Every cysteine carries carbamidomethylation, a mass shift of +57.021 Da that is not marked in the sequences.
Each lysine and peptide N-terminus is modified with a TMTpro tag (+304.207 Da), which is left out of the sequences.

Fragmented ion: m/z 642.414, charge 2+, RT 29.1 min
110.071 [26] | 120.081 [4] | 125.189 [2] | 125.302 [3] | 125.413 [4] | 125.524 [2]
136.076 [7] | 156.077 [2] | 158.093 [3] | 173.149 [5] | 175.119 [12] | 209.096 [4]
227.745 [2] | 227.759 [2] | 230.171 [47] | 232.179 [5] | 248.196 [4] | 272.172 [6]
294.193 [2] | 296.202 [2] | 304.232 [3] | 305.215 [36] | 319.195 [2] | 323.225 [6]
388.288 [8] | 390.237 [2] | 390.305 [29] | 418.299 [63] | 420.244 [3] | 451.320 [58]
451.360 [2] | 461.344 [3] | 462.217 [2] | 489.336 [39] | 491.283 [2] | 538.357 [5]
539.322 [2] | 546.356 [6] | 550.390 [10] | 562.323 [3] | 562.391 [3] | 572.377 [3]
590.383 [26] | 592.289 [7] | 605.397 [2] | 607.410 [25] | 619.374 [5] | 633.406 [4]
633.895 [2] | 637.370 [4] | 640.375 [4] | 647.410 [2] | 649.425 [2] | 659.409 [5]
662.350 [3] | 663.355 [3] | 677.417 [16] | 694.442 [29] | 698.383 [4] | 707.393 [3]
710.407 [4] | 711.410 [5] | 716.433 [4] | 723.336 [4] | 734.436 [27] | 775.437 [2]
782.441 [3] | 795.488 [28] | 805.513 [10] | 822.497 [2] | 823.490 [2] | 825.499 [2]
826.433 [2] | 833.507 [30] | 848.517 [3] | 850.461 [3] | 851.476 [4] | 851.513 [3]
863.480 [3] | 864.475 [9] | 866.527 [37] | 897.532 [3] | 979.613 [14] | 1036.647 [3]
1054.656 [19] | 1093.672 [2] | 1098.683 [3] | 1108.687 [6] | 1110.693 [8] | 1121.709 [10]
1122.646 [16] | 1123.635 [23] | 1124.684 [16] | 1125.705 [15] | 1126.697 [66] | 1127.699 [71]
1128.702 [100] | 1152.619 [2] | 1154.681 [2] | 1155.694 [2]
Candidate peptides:
1. LATSGVK (0.99)
Modifications: only the fixed ones | Molecular formula: C45[13C]14H104N10[15N]4O16 | Cleavages seen: 6 of 6 | Source protein: Angiomotin (AMOT, Q4VCS5) | Residues: 183-189 | Organism: Homo sapiens | Observed mass: 1282.813 Da | Stretches of unproven order: none
Peak annotations: 305.215 is cleaved tag; 390.305 is a1; 418.299 is b1; 451.320 is y1; 461.344 is a2; 489.336 is b2; 550.390 is y2; 562.391 is a3; 572.377 is b3-H2O; 590.383 is b3; 607.410 is y3; 633.406 is precursor-H2O++; 633.895 is precursor-NH3++; 649.425 is a4; 659.409 is b4-H2O; 677.417 is b4; 694.442 is y4; 716.433 is b5-H2O; 734.436 is b5; 795.488 is y5; 805.513 is a6; 833.507 is b6; 848.517 is y6-H2O; 866.527 is y6

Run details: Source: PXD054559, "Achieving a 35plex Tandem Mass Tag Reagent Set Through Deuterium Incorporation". The sample was obtained from Homo sapiens. Sample details: material: cells. The protease used was trypsin. Fragmentation was carried out by HCD.